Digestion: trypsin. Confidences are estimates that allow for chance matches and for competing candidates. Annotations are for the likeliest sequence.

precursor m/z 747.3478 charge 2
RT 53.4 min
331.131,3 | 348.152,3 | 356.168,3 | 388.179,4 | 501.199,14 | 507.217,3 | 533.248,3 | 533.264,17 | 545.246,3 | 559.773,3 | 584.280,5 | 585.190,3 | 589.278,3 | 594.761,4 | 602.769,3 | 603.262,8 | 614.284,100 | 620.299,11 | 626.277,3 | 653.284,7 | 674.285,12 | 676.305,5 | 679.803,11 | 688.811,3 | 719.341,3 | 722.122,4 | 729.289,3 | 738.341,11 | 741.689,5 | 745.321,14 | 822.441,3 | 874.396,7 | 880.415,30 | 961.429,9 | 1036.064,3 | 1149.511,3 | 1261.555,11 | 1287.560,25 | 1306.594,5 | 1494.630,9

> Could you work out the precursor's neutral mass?
1492.681 Da, the result of (m/z minus 1.00728) times 2.

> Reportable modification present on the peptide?
Modifications to report: none.

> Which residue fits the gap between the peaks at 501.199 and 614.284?
Gap of 113.085 observed, consistent with residue mass 113.084 for leucine or isoleucine (L/I).

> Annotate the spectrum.
b5 614.284; y8 880.415; b11-H2O 1287.560; y5 533.264; b4 501.199; precursor-H2O++ 738.341; y6 620.299; b12-H2O++ 679.803; b8 961.429; b11++ 653.284; b7 874.396; b6++ 356.168; internal-PYS 348.152; b12++ 688.811; b10++ 602.769

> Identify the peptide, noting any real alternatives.
RDNDIPYSWGTAV
Reliability: 0.99

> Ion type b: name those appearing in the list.
b4, b5, b6, b7, b8, b10, b11 and b12.

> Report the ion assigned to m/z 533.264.
Assignment for m/z 533.264: y5, i.e. the last 5 residues (WGTAV), charge 1+.